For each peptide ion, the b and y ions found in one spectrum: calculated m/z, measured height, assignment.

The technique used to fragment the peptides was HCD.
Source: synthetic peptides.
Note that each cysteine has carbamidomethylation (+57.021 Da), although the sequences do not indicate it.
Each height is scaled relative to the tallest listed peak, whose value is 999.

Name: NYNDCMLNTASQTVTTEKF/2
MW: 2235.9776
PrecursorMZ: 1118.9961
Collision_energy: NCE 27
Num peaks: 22
278.11 327 b2+
294.18 362 y2+
392.16 45 b3+
423.22 138 y3+
507.18 213 b4+
524.27 403 y4+
625.32 999 y5+
667.21 152 b5+
724.39 231 y6+
798.25 162 b6+
825.44 355 y7+
911.34 253 b7+
953.49 175 y8+
980.44 113 y17++
1025.38 143 b8+
1040.53 596 y9+
1111.56 410 y10+
1126.43 92 b9+
1212.61 504 y11+
1326.65 729 y12+
1439.74 279 y13+
1570.78 107 y14+

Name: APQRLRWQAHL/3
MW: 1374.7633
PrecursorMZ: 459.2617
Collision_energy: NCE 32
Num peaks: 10
132.10 379 y1+
269.16 104 y2+
361.72 33 b6++
453.26 54 b4+
518.79 259 b8++
540.31 999 y8++
554.31 740 b9++
604.34 67 y9++
622.84 748 b10++
652.87 78 y10++

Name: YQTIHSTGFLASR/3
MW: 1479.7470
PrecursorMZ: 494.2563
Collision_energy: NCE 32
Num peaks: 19
175.12 285 y1+
262.15 145 y2+
292.13 250 b2+
322.16 39 b5++
333.19 448 y3+
393.18 39 b3+
446.27 387 y4+
488.25 937 y9++
544.80 62 y10++
593.34 107 y5+
595.32 200 y11++
643.32 55 b5+
650.36 615 y6+
659.35 68 y12++
751.41 506 y7+
838.44 999 y8+
888.42 37 b8+
975.50 374 y9+
1035.49 51 b9+

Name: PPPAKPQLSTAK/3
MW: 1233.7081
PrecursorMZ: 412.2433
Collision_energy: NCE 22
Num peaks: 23
147.11 61 y1+
195.11 76 b2+
218.15 13 y2+
246.15 4 b5++
294.68 8 b6++
319.20 4 y3+
363.20 13 b4+
372.72 62 y7++
406.23 47 y4+
415.25 12 b8++
436.76 33 y8++
458.77 6 b9++
472.28 24 y9++
491.30 23 b5+
509.29 13 b10++
519.31 24 y5+
520.81 822 y10++
544.81 41 b11++
569.33 999 y11++
647.37 7 y6+
744.43 77 y7+
872.52 8 y8+
943.56 9 y9+

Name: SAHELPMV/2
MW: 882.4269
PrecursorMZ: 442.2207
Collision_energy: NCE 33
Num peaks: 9
118.09 778 y1+
249.13 146 y2+
296.14 226 b3+
318.16 145 b6++
346.18 46 y3+
425.18 747 b4+
538.26 999 b5+
635.31 251 b6+
766.36 74 b7+

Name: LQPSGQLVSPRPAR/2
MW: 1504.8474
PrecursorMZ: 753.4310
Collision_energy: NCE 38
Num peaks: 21
175.12 169 y1+
242.15 222 b2+
343.21 154 y3+
483.26 85 b5+
540.82 50 y10++
582.33 28 b11++
584.33 48 y11++
596.36 59 y5+
632.86 999 y12++
666.38 204 b13++
683.39 75 y6+
696.89 100 y13++
782.46 68 y7+
823.47 12 b8+
895.55 44 y8+
1023.61 15 y9+
1080.63 43 y10+
1163.65 17 b11+
1167.66 34 y11+
1264.71 265 y12+
1331.74 21 b13+

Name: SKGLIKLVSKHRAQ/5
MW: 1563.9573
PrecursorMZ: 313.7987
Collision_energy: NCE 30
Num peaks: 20
147.08 190 y1+
216.13 465 b2+
218.11 39 y2+
256.14 275 y4++
273.16 151 b3+
320.19 54 y5++
356.22 52 y9+++
363.70 572 y6++
374.21 284 y3+
386.24 169 b4+
413.24 253 y7++
469.78 455 y8++
499.32 78 b5+
511.27 999 y4+
533.83 346 y9++
627.42 41 b6+
639.37 156 y5+
726.40 498 y6+
825.47 155 y7+
938.55 66 y8+

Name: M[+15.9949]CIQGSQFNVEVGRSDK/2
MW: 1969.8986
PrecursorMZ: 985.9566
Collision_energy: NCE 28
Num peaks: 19
308.07 718 b2+
421.16 660 b3+
549.22 192 b4+
562.29 597 y5+
661.36 349 y6+
711.85 156 y13++
775.88 157 y14++
790.41 411 y7+
832.42 301 y15++
889.47 140 y8+
912.44 175 y16++
912.90 111 b16++
1003.52 303 y9+
1150.59 461 y10+
1181.51 121 b10+
1278.64 167 y11+
1365.68 245 y12+
1422.70 999 y13+
1550.76 675 y14+

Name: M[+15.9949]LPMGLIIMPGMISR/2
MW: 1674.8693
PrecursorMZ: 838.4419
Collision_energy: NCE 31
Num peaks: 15
175.12 108 y1+
261.13 108 b2+
262.15 107 y2+
358.18 114 b3+
659.33 106 b6+
660.35 700 y6+
708.38 135 y13++
772.41 92 b7+
791.39 499 y7+
904.47 999 y8+
1017.56 719 y9+
1130.64 231 y10+
1187.66 561 y11+
1318.70 136 y12+
1415.76 658 y13+

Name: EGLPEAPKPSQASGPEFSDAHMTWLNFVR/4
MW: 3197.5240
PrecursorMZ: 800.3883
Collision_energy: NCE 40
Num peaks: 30
175.12 593 y1+
187.07 999 b2+
274.19 104 y2+
300.16 97 b3+
421.26 162 y3+
535.30 334 y4+
597.29 40 b6+
602.31 117 y9++
603.31 40 b12++
637.83 60 y10++
648.38 336 y5+
738.86 46 y12++
812.39 110 y13++
834.46 340 y6+
876.91 36 y14++
925.44 77 y15++
935.51 729 y7+
953.95 51 y16++
997.46 45 y17++
998.47 41 b20++
1032.98 29 y18++
1066.55 662 y8+
1189.06 31 y21++
1203.61 272 y9+
1205.62 87 b12+
1274.65 217 y10+
1389.67 117 y11+
1401.67 28 y25++
1476.71 161 y12+
1623.77 57 y13+